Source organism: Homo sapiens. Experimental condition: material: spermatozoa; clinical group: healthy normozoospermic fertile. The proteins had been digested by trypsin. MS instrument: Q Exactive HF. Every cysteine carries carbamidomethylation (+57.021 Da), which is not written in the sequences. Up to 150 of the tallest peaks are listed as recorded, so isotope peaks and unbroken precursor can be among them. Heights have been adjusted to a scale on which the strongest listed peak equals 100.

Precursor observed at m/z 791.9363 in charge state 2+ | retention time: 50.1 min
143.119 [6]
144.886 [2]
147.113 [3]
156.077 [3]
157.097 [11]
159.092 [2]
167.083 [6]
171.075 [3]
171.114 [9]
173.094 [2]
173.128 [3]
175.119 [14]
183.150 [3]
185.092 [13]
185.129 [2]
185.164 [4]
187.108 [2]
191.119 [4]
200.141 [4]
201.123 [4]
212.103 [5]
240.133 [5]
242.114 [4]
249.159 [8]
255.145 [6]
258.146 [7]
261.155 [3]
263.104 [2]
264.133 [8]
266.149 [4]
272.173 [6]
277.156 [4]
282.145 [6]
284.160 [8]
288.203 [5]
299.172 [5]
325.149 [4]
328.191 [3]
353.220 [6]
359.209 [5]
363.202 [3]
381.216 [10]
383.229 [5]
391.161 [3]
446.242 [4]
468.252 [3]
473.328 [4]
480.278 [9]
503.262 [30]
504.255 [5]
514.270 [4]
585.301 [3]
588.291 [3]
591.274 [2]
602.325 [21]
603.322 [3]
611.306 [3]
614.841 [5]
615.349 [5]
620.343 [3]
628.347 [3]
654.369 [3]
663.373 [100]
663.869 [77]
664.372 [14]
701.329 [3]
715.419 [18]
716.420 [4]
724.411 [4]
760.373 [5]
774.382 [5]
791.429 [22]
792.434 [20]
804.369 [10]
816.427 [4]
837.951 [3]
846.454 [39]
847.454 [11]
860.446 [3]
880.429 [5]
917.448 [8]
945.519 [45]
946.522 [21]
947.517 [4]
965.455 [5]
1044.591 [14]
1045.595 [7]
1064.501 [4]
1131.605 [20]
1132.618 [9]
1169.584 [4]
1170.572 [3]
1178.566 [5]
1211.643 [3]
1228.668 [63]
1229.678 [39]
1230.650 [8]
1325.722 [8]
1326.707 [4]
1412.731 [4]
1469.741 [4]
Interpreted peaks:
m/z 663.373: y13++
m/z 663.869: y13++ M+1
m/z 1228.668: y12
m/z 945.519: y9
m/z 1229.678: y12 M+1
m/z 846.454: y8
m/z 503.262: y5
m/z 602.325: y6
m/z 946.522: y9 M+1
m/z 1131.605: y11
m/z 715.419: y7
m/z 1044.591: y10
m/z 175.119: y1
m/z 664.372: y13++ M+2
m/z 185.092: int(SP)
m/z 847.454: y8 M+1
m/z 157.097: int(VG)
m/z 381.216: int(PPSV)
m/z 171.114: b2
m/z 1132.618: y11 M+1
m/z 264.133: int(SPP-H2O)
m/z 1325.722: y13
m/z 284.160: int(PSV)
m/z 1045.595: y10 M+1
m/z 258.146: b3
m/z 282.145: int(SPP)
m/z 255.145: y2-NH3
m/z 143.119: a2
m/z 272.173: y2
m/z 167.083: int(SP-H2O)
m/z 383.229: int(PSVV)
m/z 615.349: y12++ M+1
m/z 359.209: y3
m/z 240.133: b3-H2O
m/z 614.841: y12++
m/z 266.149: int(PSV-H2O)
m/z 716.420: y7 M+1
m/z 242.114: int(GSP)
m/z 947.517: y9 M+2
m/z 514.270: int(PSVVM)
m/z 446.242: y4
m/z 1412.731: y14
m/z 620.343: b7-H2O
m/z 654.369: y13-H2O++
m/z 585.301: y6-NH3
m/z 1211.643: y12-NH3
m/z 187.108: int(SV)
Rank 1: IGSPPSVVMLVGSSPR
Estimated confidence: 99%
Modified residues: none; Elemental formula: C69H119N19O21S; Mass error: +2.0 ppm; Bond coverage: 14 of 15; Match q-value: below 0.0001; Protein's organism: Homo sapiens; Precursor neutral mass: 1581.858 Da; Order not shown by the fragments: I1-G2